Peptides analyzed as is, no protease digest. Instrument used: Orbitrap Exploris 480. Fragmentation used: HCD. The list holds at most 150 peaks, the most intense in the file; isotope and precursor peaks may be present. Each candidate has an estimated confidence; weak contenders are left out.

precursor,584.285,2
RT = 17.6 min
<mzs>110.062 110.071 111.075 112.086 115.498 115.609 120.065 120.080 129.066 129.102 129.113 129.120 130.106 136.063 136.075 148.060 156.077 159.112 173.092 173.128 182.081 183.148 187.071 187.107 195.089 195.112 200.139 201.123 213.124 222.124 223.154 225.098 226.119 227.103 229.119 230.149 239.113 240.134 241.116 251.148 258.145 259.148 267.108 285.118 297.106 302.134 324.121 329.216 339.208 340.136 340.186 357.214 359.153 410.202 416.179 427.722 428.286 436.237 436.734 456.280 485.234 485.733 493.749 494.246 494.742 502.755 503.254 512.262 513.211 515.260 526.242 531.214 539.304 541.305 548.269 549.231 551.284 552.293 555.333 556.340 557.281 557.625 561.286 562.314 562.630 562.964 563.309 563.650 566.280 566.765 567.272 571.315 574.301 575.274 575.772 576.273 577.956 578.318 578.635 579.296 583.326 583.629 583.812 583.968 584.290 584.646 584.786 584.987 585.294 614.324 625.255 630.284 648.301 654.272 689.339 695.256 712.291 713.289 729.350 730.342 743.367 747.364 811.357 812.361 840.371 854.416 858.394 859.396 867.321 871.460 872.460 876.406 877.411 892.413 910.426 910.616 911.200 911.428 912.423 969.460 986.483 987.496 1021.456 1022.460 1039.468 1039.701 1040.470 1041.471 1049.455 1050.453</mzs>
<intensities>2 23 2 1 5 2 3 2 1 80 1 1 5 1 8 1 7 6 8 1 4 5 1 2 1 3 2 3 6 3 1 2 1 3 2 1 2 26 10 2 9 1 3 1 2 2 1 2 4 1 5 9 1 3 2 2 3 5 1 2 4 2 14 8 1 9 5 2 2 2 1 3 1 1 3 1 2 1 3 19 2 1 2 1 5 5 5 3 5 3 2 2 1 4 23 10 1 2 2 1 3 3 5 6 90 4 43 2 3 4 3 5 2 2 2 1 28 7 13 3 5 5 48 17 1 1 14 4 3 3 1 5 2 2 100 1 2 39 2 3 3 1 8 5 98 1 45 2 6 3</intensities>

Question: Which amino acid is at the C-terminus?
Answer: It is tyrosine (Y).

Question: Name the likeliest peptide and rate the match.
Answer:
  KEVVSRGDDY [99%]

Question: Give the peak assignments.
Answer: 112.09: Imm-R-NH3 | 129.11: Imm-R | 136.08: Imm-Y | 159.11: VS-CO internal | 182.08: y1 | 187.11: VS internal | 201.12: EV-CO internal | 229.12: EV internal | 230.15: a2 | 240.13: b2-H2O | 241.12: b2-NH3 | 258.15: b2 | 259.15: b2+i | 297.11: y2 | 329.22: a3 | 339.21: b3-H2O | 340.19: b3-NH3 | 357.21: b3 | 427.72: b8-NH3²⁺ | 428.29: a4 | 436.24: b8²⁺ | 456.28: b4 | 485.23: b9-NH3²⁺ | 485.73: b9-NH3²⁺+i | 493.75: b9²⁺ | 494.25: b9²⁺+i | 575.27: p-H2O²⁺ | 575.77: p-NH3²⁺ | 576.27: p-NH3²⁺+i | 625.26: y5 | 695.26: y6-NH3 | 712.29: y6 | 713.29: y6+i | 811.36: y7 | 812.36: y7+i | 871.46: b8 | 872.46: b8+i | 892.41: y8-H2O | 910.43: y8 | 911.43: y8+i | 969.46: b9-NH3 | 986.48: b9 | 1021.46: y9-H2O | 1022.46: y9-H2O+i | 1039.47: y9 | 1040.47: y9+i | 1041.47: y9+2i

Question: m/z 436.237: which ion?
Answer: The ion b8²⁺ gives the peak at m/z 436.237; it corresponds to the first 8 residues (KEVVSRGD), charge 2+.

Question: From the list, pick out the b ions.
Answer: b2, b3, b4, b8 and b9.